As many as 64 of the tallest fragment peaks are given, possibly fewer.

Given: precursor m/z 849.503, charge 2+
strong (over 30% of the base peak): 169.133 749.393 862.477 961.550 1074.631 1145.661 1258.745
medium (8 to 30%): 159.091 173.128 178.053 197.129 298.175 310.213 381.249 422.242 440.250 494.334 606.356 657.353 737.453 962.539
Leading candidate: AATPVIALVLPAATYAR (0.90)
Calculated mass: 1696.9876 Da; Explained intensity: 90%; Backbone bonds with an ion: 6 of 16; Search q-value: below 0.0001; Precursor neutral mass: 1696.991 Da; Order taken from the database: A1-V5, P11-R17
Peak labels:
- int PV-CO, 169.133
- int PV, 197.129
- int TPV, 298.175
- int PVI, 310.213
- int PVIA, 381.249
- b5-H2O, 422.242
- b5, 440.250
- int PVIAL, 494.334
- b7-H2O, 606.356
- b8, 737.453
- y7, 749.393
- y8, 862.477
- y9, 961.550
- y10, 1074.631
- y11, 1145.661
- y12, 1258.745

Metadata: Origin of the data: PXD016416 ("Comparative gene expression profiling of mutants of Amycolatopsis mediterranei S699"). The sample was obtained from Amycolatopsis mediterranei S699. The sample: material: cells. Proteolysis was carried out with trypsin. Instrument: Q Exactive.